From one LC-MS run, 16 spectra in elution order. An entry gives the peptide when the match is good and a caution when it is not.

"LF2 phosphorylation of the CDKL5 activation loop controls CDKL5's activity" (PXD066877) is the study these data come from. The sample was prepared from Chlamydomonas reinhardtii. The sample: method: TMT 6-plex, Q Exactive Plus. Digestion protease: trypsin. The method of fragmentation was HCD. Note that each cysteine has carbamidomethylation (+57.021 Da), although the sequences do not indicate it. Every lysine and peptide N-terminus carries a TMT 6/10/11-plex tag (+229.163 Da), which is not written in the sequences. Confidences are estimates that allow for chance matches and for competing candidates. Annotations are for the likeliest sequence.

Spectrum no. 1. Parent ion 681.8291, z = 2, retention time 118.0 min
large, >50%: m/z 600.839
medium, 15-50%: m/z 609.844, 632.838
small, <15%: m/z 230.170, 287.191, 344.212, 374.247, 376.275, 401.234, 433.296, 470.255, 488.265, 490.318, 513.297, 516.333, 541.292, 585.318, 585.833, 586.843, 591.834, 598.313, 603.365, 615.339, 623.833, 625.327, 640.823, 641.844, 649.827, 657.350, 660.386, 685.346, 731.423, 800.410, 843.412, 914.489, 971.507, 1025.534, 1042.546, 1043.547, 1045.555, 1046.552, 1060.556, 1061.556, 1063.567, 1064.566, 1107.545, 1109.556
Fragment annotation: 632.838 (p-H3PO4++); 230.170 (cleaved tag); 649.827 (p-CH4SO++); 470.255 (b4-H2O); 433.296 (y2); 516.333 (y3-CH4SO); 401.234 (b3); 541.292 (b5-H2O); 287.191 (b1); 376.275 (y1); 344.212 (b2); 488.265 (b4); 685.346 (b7-H3PO4); 598.313 (b6-H2O)
Likeliest peptide: GGGSAGS[+79.9663]M[+15.9949]GK, 50% or GGGS[+79.9663]AGSM[+15.9949]GK, 40%
Positional isomers that this scan does not fully resolve.
From protein: Outer dynein arm protein 1 (ODA1, A8JF70); Precursor neutral mass: 1361.644 Da

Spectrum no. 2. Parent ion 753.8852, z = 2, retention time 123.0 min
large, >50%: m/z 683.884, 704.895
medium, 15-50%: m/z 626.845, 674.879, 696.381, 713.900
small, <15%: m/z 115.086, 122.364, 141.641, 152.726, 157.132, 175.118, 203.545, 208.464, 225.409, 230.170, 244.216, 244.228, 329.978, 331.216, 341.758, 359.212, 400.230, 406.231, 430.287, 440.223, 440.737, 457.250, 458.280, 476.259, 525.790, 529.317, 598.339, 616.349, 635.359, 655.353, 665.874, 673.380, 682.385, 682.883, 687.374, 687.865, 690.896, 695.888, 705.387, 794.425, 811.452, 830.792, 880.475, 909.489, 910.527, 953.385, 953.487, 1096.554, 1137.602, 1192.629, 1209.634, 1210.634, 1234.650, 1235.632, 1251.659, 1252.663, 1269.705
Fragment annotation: 704.895 (p-H3PO4++); 696.381 (y6-H2O); 359.212 (b1); 598.339 (b4-H3PO4); 175.118 (y1); 457.250 (y4); 230.170 (cleaved tag); 458.280 (b2); 529.317 (b3); 811.452 (y7); 794.425 (y7-NH3); 331.216 (a1); 880.475 (y8-H3PO4); 400.230 (y3); 525.790 (y10-H3PO4++); 430.287 (a2); 476.259 (y9-H3PO4++); 406.231 (y7++); 440.223 (y4-NH3); 440.737 (y8-H3PO4++)
Likeliest peptide: EVAS[+79.9663]PTRGPQR, 99%
Elemental formula: C57[13C]4H105N19[15N]O22P; Error: +0.3 ppm; From protein: Uncharacterized protein (CHLRE_10g428664v5, A0A2K3D9P4); Precursor neutral mass: 1505.756 Da; Order not shown by the fragments: P5-R7, P9-Q10

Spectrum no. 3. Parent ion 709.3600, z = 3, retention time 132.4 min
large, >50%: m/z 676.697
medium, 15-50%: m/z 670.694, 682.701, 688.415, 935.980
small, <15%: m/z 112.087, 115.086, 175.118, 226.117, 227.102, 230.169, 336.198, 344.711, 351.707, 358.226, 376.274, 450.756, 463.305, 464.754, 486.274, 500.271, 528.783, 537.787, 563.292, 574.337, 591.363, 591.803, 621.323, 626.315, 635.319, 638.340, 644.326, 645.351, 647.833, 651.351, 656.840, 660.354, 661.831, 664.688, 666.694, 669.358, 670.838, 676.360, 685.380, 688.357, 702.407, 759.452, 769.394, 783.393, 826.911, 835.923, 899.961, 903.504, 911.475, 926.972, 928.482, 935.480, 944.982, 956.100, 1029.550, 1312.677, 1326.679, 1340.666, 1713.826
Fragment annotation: 676.697 (p-H3PO4+++); 688.415 (y4); 230.169 (cleaved tag); 463.305 (y2); 563.292 (b9-H3PO4++); 344.711 (y4++); 670.838 (b12-H3PO4++); 464.754 (b6++); 635.319 (b11-H3PO4++); 376.274 (y1); 351.707 (b4++); 903.504 (y7); 759.452 (y5); 685.380 (b4-NH3); 591.363 (y3); 358.226 (b1); 1340.666 (b12-H3PO4); 528.783 (b8++); 500.271 (b7++); 226.117 (int PQ); 702.407 (b4); 911.475 (b6-NH3); 591.803 (b10-H3PO4++); 783.393 (b14-H3PO4++); 574.337 (y3-NH3); 1326.679 (y12-H3PO4); 826.911 (b15-H3PO4++); 336.198 (y4-NH3++); 112.087 (Imm-R-NH3); 1029.550 (y9-H3PO4); 227.102 (int PE)
Likeliest peptide: QTSRPEAGS[+79.9663]GSAPQSK, 99%
Elemental formula: C79[13C]8H147N24[15N]2O33P; Error: +0.5 ppm; From protein: Uncharacterized protein (CHLRE_02g092800v5, A8I9F3); Precursor neutral mass: 2125.058 Da; Order not shown by the fragments: T2-R4, P5-E6, G10-S11

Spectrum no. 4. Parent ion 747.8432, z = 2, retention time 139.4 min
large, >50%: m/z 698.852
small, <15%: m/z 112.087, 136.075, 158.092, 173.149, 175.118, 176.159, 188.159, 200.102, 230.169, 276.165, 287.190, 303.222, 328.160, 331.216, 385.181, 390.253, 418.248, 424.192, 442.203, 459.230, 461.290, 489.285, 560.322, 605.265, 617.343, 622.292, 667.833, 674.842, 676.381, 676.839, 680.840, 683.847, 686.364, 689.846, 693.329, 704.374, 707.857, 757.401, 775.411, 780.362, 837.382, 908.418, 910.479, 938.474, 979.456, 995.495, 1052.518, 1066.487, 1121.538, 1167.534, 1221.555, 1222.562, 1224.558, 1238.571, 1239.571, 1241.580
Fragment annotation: 698.852 (p-H3PO4++); 775.411 (b7); 230.169 (cleaved tag); 1066.487 (y12-H3PO4); 704.374 (b6); 276.165 (y2); 175.118 (y1); 938.474 (b8); 331.216 (b1); 489.285 (b3); 560.322 (b4); 418.248 (b2); 837.382 (y9-H3PO4); 908.418 (y10-H3PO4); 303.222 (a1); 995.495 (b9); 617.343 (b5); 979.456 (y11-H3PO4); 136.075 (Imm-Y); 459.230 (y5-H3PO4); 757.401 (b7-H2O); 1121.538 (b11-H3PO4); 461.290 (a3); 910.479 (a8); 676.381 (a6); 622.292 (y6-H3PO4); 158.092 (y1-NH3); 686.364 (b6-H2O); 1052.518 (b10); 693.329 (y7-H3PO4); 390.253 (a2); 780.362 (y8-H3PO4); 112.087 (Imm-R-NH3); 200.102 (int AAG)
Likeliest peptide: TSAAGSAYGGS[+79.9663]TR, 98%
Elemental formula: C55[13C]4H97N17[15N]O25P; Error: +0.3 ppm; From protein: Uncharacterized protein (CHLRE_09g389150v5, A0A2K3DDM6); Precursor neutral mass: 1493.672 Da; Order not shown by the fragments: none

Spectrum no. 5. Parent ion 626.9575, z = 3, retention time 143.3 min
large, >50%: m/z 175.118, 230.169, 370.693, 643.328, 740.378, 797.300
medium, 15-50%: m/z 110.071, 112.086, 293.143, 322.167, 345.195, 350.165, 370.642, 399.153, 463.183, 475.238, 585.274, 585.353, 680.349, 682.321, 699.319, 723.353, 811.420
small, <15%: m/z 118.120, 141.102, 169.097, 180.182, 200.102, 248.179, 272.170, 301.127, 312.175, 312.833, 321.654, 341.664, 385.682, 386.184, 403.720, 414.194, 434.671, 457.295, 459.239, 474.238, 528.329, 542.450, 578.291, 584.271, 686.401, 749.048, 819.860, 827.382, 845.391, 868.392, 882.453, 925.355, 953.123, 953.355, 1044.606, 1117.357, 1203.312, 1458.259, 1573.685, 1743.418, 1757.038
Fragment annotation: 230.169 (cleaved tag); 175.118 (y1); 682.321 (y6); 293.143 (y5++); 110.071 (Imm-H); 585.274 (y5); 112.086 (Imm-R-NH3); 585.353 (b4); 686.401 (b5); 528.329 (b3); 457.295 (b2); 868.392 (y8); 341.664 (y6++); 312.175 (y2)
Likeliest peptide: NLAGTS[+79.9663]SAGEPSGEHR, 55% or NLAGTSS[+79.9663]AGEPSGEHR, 40%
Positional isomers that this scan does not fully resolve.
From protein: Protein kinase domain-containing protein (CHLRE_19g750647v5, A0A2K3CND9); Precursor neutral mass: 1877.851 Da

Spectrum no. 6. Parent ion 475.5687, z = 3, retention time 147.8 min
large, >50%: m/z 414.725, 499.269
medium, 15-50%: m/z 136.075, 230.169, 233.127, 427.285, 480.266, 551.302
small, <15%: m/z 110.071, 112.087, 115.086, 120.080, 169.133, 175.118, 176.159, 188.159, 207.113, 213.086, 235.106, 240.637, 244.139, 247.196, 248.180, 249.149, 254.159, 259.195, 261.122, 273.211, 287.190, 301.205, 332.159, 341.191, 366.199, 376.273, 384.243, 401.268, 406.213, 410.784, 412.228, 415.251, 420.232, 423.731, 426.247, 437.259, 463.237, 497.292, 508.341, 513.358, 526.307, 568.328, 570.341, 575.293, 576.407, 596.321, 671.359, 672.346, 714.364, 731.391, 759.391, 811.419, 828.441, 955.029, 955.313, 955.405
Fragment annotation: 499.269 (b3); 414.725 (y7-H3PO4++); 230.169 (cleaved tag); 233.127 (int PY-CO); 136.075 (Imm-Y); 175.118 (y1); 287.190 (b1); 112.087 (Imm-R-NH3); 596.321 (b4); 261.122 (int PY); 731.391 (y6-H3PO4); 249.149 (y4-H3PO4++); 568.328 (y5-H3PO4); 244.139 (y2-H3PO4); 497.292 (y4-H3PO4); 254.159 (int PR); 213.086 (int PD); 384.243 (b2); 332.159 (int PYA); 235.106 (int YA); 207.113 (int YA-CO); 759.391 (b5); 366.199 (y6-H3PO4++); 259.195 (a1); 828.441 (y7-H3PO4)
Likeliest peptide: GPDPYAPRS[+79.9663]R, 99%
Elemental formula: C56[13C]4H95N17[15N]O20P; Error: +2.1 ppm; From protein: Variable flagella 3 (VFL3, Q68UI8); Precursor neutral mass: 1423.684 Da; Order not shown by the fragments: A6-S9

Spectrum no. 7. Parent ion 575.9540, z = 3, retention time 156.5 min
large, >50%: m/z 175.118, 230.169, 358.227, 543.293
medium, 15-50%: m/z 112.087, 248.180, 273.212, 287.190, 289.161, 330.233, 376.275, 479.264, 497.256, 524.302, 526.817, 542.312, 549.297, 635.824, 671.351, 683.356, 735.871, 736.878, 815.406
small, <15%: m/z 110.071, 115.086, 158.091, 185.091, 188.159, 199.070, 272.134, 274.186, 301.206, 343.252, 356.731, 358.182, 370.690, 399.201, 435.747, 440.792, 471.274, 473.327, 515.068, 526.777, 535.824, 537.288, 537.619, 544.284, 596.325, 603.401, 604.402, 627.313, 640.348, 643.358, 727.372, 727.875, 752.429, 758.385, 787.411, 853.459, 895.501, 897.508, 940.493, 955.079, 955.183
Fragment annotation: 543.293 (p-H3PO4+++); 230.169 (cleaved tag); 358.227 (b2); 175.118 (y1); 542.312 (b4); 815.406 (b7); 671.351 (b5); 112.087 (Imm-R-NH3); 479.264 (y9-H3PO4++); 524.302 (b4-H2O); 330.233 (a2); 635.824 (y12-H3PO4++); 289.161 (y2); 287.190 (b1); 643.358 (a5); 358.182 (y3-H3PO4); 758.385 (b6); 158.091 (y1-NH3); 435.747 (y8-H3PO4++); 185.091 (int PS); 787.411 (a7); 272.134 (y2-NH3)
Likeliest peptide: GAPSESGLSVRS[+79.9663]NR, 85% or GAPSESGLS[+79.9663]VRSNR, 15%
Positional isomers that this scan does not fully resolve.
Elemental formula: C64[13C]4H118N22[15N]O27P; Error: -0.5 ppm; From protein: SAM domain-containing protein (CHLRE_01g004550v5, A0A2K3E531); Precursor neutral mass: 1724.840 Da; Order not shown by the fragments: P3-S4, L8-S12

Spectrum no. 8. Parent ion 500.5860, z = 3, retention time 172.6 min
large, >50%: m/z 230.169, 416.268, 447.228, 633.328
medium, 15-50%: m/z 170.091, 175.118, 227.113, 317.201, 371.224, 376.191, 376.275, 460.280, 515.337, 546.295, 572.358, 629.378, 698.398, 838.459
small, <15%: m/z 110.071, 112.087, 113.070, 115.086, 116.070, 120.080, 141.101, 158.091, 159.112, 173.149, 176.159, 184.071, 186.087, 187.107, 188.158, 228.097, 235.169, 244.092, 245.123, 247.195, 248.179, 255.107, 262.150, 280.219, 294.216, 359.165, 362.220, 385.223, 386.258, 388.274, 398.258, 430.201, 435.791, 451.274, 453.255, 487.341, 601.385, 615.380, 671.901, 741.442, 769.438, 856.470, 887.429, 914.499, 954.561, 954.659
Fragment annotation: 447.228 (y4); 230.169 (cleaved tag); 416.268 (b2); 633.328 (y6); 515.337 (b3); 175.118 (y1); 546.295 (y5); 572.358 (b4); 317.201 (b1); 698.398 (b6-H3PO4); 376.191 (y3); 629.378 (b5); 112.087 (Imm-R-NH3); 262.150 (y2); 158.091 (y1-NH3); 856.470 (b8-H3PO4); 159.112 (int SV-CO); 398.258 (b2-H2O); 388.274 (a2); 769.438 (b7-H3PO4); 430.201 (y4-NH3); 359.165 (y3-NH3); 187.107 (int SV); 245.123 (y2-NH3); 601.385 (a5); 487.341 (a3); 887.429 (y10-H3PO4); 186.087 (int AN)
Likeliest peptide: SVVGGS[+79.9663]ASVANSR, 99%
Elemental formula: C55[13C]4H104N18[15N]O24P; Error: +1.2 ppm; From protein: Kinesin motor domain-containing protein (CHLRE_12g546100v5, A0A2K3D6I6); Precursor neutral mass: 1498.736 Da; Order not shown by the fragments: S6-A7

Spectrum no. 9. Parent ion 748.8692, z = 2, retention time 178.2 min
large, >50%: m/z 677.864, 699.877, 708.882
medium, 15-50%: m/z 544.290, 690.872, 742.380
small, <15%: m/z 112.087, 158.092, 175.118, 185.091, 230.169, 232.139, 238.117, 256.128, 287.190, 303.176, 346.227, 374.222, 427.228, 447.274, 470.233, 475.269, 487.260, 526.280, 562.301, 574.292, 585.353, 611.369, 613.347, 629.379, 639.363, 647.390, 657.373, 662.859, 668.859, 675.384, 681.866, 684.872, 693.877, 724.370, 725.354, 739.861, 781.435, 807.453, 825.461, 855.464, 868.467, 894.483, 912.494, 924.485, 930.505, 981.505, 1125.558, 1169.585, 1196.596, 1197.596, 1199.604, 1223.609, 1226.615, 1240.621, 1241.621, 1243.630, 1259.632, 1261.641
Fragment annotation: 699.877 (p-H3PO4++); 742.380 (y8); 544.290 (b4-H3PO4); 657.373 (b5-H3PO4); 855.464 (y9); 230.169 (cleaved tag); 487.260 (y5); 175.118 (y1); 470.233 (y5-NH3); 924.485 (y10-H3PO4); 374.222 (b2); 912.494 (b8-H3PO4); 287.190 (b1); 475.269 (b3); 574.292 (y6); 825.461 (b7-H3PO4); 256.128 (int PAS); 238.117 (int PAS-H2O); 346.227 (a2); 158.092 (y1-NH3); 447.274 (a3); 725.354 (y8-NH3); 724.370 (y8-H2O); 112.087 (Imm-R-NH3); 232.139 (y2); 303.176 (y3); 185.091 (int SP); 739.861 (p-H2O++)
Likeliest peptide: GSTS[+79.9663]LPASPSAGR, 99%
Elemental formula: C56[13C]4H103N17[15N]O24P; Error: +0.2 ppm; From protein: Uncharacterized protein (CHLRE_15g637050v5, A8JEB9); Precursor neutral mass: 1495.724 Da; Order not shown by the fragments: P6-A7, P9-S10

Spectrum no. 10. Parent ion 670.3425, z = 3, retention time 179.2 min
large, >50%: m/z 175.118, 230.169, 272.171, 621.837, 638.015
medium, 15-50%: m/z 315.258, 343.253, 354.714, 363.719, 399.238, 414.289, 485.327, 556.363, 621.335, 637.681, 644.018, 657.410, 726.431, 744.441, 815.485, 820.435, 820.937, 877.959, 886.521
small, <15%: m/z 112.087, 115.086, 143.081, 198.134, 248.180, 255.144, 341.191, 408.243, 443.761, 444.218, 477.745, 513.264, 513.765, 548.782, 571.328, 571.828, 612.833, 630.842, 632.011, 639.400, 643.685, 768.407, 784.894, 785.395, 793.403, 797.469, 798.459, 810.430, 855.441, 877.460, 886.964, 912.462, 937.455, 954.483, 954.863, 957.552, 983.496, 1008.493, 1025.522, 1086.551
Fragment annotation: 272.171 (y2); 230.169 (cleaved tag); 175.118 (y1); 556.363 (b4); 726.431 (b6-H2O); 637.681 (p-H3PO4+++); 485.327 (b3); 657.410 (b5); 820.937 (b18-H3PO4++ isotope); 744.441 (b6); 815.485 (b7); 343.253 (b1); 820.435 (b18-H3PO4++); 414.289 (b2); 886.521 (b8); 315.258 (a1); 954.483 (y11-H3PO4); 639.400 (b5-H2O); 810.430 (y9-H3PO4); 112.087 (Imm-R-NH3); 797.469 (b7-H2O); 785.395 (y19-H3PO4++ isotope); 1025.522 (y12-H3PO4); 255.144 (y2-NH3); 477.745 (y11-H3PO4++); 115.086 (int AA-CO); 143.081 (int AA); 548.782 (y13-H3PO4++); 513.765 (y12-H3PO4++ isotope); 784.894 (y19-H3PO4++); 957.552 (b9); 341.191 (y3-H3PO4); 513.264 (y12-H3PO4++)
Likeliest peptide: LAAATSAAAGSGGGAARS[+79.9663]PR, 99%
Elemental formula: C76[13C]4H139N27[15N]O30P; Error: +0.1 ppm; From protein: Uncharacterized protein (CHLRE_03g144544v5, A0A2K3DV43); Precursor neutral mass: 2008.006 Da; Order not shown by the fragments: G10-S18

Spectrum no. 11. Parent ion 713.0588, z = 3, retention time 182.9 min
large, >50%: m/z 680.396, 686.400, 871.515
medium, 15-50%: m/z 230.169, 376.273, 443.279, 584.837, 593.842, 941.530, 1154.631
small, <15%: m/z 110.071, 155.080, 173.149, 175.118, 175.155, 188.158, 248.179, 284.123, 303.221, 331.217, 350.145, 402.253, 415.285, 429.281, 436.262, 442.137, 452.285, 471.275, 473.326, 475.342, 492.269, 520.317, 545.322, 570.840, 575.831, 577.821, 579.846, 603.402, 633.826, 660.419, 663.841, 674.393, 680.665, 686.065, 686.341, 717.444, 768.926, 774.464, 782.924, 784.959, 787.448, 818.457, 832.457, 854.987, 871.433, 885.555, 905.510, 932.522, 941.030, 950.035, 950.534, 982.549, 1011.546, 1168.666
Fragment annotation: 680.396 (p-H3PO4+++); 871.515 (y8); 230.169 (cleaved tag); 584.837 (b8-H3PO4++); 376.273 (y1); 1154.631 (y11); 443.279 (b5-H3PO4++); 471.275 (b3-H3PO4); 475.342 (y2); 331.217 (b1); 774.464 (y7); 784.959 (y13++); 492.269 (b5++); 436.262 (y8++); 717.444 (y6); 402.253 (b2); 782.924 (b14-H3PO4++); 854.987 (y15-H3PO4++); 633.826 (b8++); 660.419 (y5); 520.317 (b7-H3PO4++); 284.123 (int PGE); 155.080 (int PG); 303.221 (a1); 603.402 (y4); 982.549 (y9-H2O); 1168.666 (b8-H3PO4); 415.285 (int GK); 885.555 (b5-H3PO4); 577.821 (y11++); 832.457 (b15-H3PO4++)
Likeliest peptide: TAS[+79.9663]GKPGEPGGGGAVK, 99%
Elemental formula: C81[13C]12H157N21[15N]3O30P; Error: -0.1 ppm; From protein: TRP-like ion channel (CHLRE_10g452950v5, Q0Z852); Precursor neutral mass: 2136.155 Da; Order not shown by the fragments: G4-K5, P6-E8, G13-A14

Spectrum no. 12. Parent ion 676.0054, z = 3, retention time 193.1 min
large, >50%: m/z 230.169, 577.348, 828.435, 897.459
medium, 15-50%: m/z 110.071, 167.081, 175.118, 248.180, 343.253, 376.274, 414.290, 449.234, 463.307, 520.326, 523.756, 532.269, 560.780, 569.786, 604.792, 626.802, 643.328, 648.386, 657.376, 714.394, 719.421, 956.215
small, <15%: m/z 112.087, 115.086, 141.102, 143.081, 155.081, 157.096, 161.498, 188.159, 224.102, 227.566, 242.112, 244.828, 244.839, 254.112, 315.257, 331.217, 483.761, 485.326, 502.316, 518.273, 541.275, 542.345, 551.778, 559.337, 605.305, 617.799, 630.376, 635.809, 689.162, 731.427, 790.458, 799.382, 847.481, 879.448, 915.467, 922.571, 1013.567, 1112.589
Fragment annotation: 577.348 (y4); 230.169 (cleaved tag); 897.459 (b8-H3PO4); 828.435 (b7); 648.386 (y5); 719.421 (y6); 376.274 (y1); 657.376 (b5); 520.326 (y3); 414.290 (b2); 714.394 (b6); 343.253 (b1); 463.307 (y2); 485.326 (b3); 542.345 (b4); 559.337 (y4-H2O); 847.481 (y8); 224.102 (int PSG-H2O); 242.112 (int PSG); 315.257 (a1); 115.086 (int AA-CO); 630.376 (y5-H2O); 502.316 (y3-H2O); 143.081 (int AA); 790.458 (y7)
Likeliest peptide: IAAGDGNS[+79.9663]PSGAAAGGSK, 70% or IAAGDGNSPS[+79.9663]GAAAGGSK, 25%
Positional isomers that this scan does not fully resolve.
From protein: 1,3-beta-glucan synthase (CHLRE_13g574900v5, A0A2K3CZX6); Precursor neutral mass: 2024.994 Da

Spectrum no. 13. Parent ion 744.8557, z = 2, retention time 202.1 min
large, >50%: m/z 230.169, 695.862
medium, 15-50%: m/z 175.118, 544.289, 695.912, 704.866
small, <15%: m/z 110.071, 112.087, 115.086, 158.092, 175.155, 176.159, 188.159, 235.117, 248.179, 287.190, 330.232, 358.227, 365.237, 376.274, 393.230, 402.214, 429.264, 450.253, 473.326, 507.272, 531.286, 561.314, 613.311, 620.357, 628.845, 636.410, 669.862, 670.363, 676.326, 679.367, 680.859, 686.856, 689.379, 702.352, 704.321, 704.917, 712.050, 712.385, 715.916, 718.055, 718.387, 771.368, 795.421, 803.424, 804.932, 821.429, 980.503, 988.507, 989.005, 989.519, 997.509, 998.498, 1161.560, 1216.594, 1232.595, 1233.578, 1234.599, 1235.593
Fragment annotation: 695.862 (p-H3PO4++); 230.169 (cleaved tag); 175.118 (y1); 998.498 (y12-H3PO4); 803.424 (b7-H3PO4); 702.352 (y8); 112.087 (Imm-R-NH3); 393.230 (b1); 158.092 (y1-NH3); 507.272 (b3); 771.368 (y9-H3PO4); 620.357 (b4); 689.379 (b5-H3PO4); 365.237 (a1); 1216.594 (b12-H3PO4); 450.253 (b2)
Likeliest peptide: YGGLS[+79.9663]GGPSSAAR, 95%
Elemental formula: C57[13C]4H99N17[15N]O23P; Error: -0.3 ppm; From protein: Uncharacterized protein (CHLRE_01g049300v5, A0A2K3E7X6); Precursor neutral mass: 1487.697 Da; Order not shown by the fragments: G6-A12

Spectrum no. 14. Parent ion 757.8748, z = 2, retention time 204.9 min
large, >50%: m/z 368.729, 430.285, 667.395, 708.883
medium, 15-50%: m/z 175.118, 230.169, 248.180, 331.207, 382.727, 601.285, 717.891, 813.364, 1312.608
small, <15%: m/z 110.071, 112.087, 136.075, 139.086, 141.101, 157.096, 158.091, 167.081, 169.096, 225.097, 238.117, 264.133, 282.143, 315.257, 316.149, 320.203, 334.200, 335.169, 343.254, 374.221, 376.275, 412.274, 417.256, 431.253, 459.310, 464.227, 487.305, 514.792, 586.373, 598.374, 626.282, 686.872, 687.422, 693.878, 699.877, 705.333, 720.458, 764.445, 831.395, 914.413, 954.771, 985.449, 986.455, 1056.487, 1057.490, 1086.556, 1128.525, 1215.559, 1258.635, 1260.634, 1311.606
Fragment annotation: 708.883 (p-H3PO4++); 230.169 (cleaved tag); 331.207 (y3); 175.118 (y1); 586.373 (b4); 1086.556 (b10-H3PO4); 487.305 (b3); 374.221 (b2); 112.087 (Imm-R-NH3); 687.422 (b5); 158.091 (y1-NH3); 459.310 (a3); 831.395 (y9-H3PO4)
Likeliest peptide: SGLVTGS[+79.9663]GTDGVR, 65% or SGLVTGSGT[+79.9663]DGVR, 20% or SGLVT[+79.9663]GSGTDGVR, 10%
Positional isomers that this scan does not fully resolve.
From protein: VIT domain-containing protein (CHLRE_06g297800v5, A0A2K3DQQ3); Precursor neutral mass: 1513.735 Da

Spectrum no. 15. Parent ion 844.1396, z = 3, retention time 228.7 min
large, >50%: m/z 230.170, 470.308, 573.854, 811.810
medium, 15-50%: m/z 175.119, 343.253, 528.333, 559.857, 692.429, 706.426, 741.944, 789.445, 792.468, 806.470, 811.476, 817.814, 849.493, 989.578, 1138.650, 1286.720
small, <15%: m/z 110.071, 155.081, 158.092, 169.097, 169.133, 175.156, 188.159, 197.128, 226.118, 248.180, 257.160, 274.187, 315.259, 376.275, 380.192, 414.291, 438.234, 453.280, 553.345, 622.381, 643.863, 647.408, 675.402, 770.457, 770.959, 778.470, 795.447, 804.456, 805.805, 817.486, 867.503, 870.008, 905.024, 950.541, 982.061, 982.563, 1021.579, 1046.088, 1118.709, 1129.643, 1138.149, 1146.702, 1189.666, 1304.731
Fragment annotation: 230.170 (cleaved tag); 470.308 (y4); 811.810 (p-H3PO4+++ isotope); 573.854 (b6++); 175.119 (y1); 1286.720 (y14-H3PO4); 849.493 (y9-H3PO4); 343.253 (b1); 811.476 (p-H3PO4+++); 741.944 (b10++); 792.468 (b11++); 706.426 (b9++); 528.333 (b3); 789.445 (b5); 1146.702 (b6); 315.259 (a1); 414.291 (b2); 1189.666 (y13-H3PO4); 982.563 (b16-H3PO4++ isotope); 1021.579 (y11-H3PO4); 622.381 (b7++); 950.541 (y10-H3PO4); 274.187 (y2); 675.402 (b4); 453.280 (y4-NH3); 905.024 (b14++); 257.160 (y2-NH3); 226.118 (int PGA); 643.863 (y14-H3PO4++); 197.128 (int PV); 169.097 (int PA); 982.061 (b16-H3PO4++); 1118.709 (a6); 169.133 (int PV-CO); 155.081 (int PG); 553.345 (y5-H3PO4); 438.234 (int PPAAT); 647.408 (a4); 158.092 (y1-NH3)
Likeliest peptide: LANFNKPPAATPGAAT[+79.9663]PVVR, 95%
Elemental formula: C106[13C]8H187N28[15N]2O32P; Error: +3.8 ppm; From protein: Phosphodiesterase (CHLRE_02g143400v5, A0A2K3E402); Precursor neutral mass: 2529.397 Da; Order not shown by the fragments: P8-A9, P12-A14, A15-T16, P17-V18

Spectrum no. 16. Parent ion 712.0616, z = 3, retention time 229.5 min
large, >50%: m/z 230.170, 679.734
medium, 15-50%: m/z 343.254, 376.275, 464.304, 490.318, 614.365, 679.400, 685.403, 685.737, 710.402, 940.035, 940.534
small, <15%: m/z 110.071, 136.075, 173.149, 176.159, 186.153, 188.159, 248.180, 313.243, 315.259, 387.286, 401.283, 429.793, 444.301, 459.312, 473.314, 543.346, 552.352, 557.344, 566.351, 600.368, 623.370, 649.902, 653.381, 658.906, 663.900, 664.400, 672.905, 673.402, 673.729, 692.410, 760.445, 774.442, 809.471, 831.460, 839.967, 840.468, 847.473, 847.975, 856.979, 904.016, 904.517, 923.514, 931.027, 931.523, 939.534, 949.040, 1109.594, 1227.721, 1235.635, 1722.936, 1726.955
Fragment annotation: 230.170 (cleaved tag); 710.402 (y4); 679.400 (p-H3PO4+++); 614.365 (b7-H3PO4++); 490.318 (y2); 464.304 (b5-H3PO4++); 376.275 (y1); 343.254 (b1); 809.471 (y5); 315.259 (a1); 653.381 (y3); 847.975 (y11-H3PO4++ isotope); 923.514 (y6); 692.410 (b9-H3PO4++); 664.400 (b8-H3PO4++ isotope); 663.900 (b8-H3PO4++); 557.344 (b6-H3PO4++); 401.283 (b3++); 429.793 (b4++); 444.301 (b2); 847.473 (y11-H3PO4++); 136.075 (Imm-Y); 1109.594 (y7); 1235.635 (y9-H3PO4); 1227.721 (b7-H3PO4)
Likeliest peptide: ITKGS[+79.9663]WNVGYNK, 99%
Elemental formula: C86[13C]12H156N20[15N]3O27P; Error: +1.8 ppm; From protein: Outer dynein arm protein 1 (ODA1, A8JF70); Precursor neutral mass: 2133.163 Da; Order not shown by the fragments: none